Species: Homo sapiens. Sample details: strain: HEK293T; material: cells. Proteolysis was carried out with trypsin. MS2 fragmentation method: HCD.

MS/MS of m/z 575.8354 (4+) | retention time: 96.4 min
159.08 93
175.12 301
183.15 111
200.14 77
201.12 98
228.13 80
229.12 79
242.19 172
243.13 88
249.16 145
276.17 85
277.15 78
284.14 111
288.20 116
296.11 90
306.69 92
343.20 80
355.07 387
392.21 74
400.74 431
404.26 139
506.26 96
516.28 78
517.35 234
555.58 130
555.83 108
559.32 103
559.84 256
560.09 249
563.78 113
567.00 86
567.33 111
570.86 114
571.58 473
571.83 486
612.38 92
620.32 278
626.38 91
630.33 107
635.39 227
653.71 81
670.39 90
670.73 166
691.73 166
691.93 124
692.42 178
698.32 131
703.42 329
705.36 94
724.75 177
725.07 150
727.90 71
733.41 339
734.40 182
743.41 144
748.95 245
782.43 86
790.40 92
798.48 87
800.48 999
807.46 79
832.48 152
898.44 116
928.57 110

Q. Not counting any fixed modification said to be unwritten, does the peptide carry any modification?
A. Yes, the peptide bears oxidation on M4.

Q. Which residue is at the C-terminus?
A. Arginine, i.e. R.

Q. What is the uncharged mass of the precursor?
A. In daltons, 2299.312, from (m/z − 1.00728) × 4.

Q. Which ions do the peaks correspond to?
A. y6 = 800.48, p-NH3^4 M+1 = 571.83, p-NH3^4 = 571.58, y6^2 = 400.74, y5 = 703.42, y1 = 175.12, p-CH4SO^4 = 559.84, p-CH4SO^4 M+1 = 560.09, y12^2 = 748.95, y4 = 517.35, y10^2 = 635.39, y18^3 = 724.75, IK internal = 242.19, y17^3 = 691.73, y3 = 404.26, y11^2 = 691.93, y9^2 = 570.86, PW internal = 284.14, y7 = 928.57, b11^2 = 630.33, EV-CO internal = 201.12, b6 = 705.36, y10-H2O^2 = 626.38, LE internal = 243.13, y13^2 = 798.48, NL internal = 228.13, b3 = 343.20, EV internal = 229.12, b9^2 = 516.28, NL-CO internal = 200.14

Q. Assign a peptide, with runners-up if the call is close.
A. KVDM[Oxidation]SKVNLEVIKPWITKR [0.99]

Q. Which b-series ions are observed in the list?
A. b3, b6, b9 and b11.